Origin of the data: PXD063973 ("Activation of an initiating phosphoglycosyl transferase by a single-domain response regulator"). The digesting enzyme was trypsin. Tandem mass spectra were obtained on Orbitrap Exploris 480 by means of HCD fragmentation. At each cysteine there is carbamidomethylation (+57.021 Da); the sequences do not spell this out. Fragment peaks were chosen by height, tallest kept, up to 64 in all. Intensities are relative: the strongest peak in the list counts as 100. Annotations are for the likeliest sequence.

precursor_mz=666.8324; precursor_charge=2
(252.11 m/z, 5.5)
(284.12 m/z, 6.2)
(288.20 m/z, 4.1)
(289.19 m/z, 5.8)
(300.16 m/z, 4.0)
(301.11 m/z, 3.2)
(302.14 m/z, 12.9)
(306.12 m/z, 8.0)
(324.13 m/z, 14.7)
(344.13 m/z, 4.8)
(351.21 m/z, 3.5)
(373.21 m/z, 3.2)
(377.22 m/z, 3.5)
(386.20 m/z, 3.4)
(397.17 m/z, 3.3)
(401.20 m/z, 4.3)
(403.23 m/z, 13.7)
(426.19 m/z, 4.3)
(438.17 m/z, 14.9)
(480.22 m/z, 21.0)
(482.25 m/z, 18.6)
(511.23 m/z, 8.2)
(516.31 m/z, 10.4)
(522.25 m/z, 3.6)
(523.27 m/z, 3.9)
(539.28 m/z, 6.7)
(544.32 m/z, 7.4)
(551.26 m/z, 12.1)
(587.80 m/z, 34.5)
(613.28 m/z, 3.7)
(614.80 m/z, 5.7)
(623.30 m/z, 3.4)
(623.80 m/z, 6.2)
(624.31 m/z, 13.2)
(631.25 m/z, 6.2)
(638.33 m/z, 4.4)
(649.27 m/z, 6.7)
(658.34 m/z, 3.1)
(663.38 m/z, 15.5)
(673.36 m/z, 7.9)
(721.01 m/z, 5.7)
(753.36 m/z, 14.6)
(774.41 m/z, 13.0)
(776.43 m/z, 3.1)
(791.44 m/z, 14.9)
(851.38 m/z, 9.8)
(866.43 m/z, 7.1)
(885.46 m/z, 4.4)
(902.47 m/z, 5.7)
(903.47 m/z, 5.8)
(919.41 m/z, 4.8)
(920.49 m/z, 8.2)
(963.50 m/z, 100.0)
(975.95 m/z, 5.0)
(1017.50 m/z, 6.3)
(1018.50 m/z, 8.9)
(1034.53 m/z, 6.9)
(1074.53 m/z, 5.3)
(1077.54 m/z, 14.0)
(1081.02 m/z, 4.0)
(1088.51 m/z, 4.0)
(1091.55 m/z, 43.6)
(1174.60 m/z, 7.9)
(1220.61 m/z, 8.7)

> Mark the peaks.
351.21 y3 +GFK, 511.23 y4 +C, 624.31 y5 +L, 753.36 y6 +E, 866.43 y7 +I, 963.50 y8 +P, 482.25 y8++, 1077.54 y9 +N, 539.28 y9++, 1174.60 y10 +P, 587.80 y10++, 614.80 y11-NH3++

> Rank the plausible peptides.
SAPNPIELCGFK
Match probability: 99%
Alternatives: nothing close
Another precursor seems to contribute: VSDVFSDPMDQTEQQLR (3+, m/z 665.64): 288.20 y2, 302.14 b3, 401.20 b4, 544.32 y4, 673.36 y5, 774.41 y6, 902.47 y7, 1017.50 y8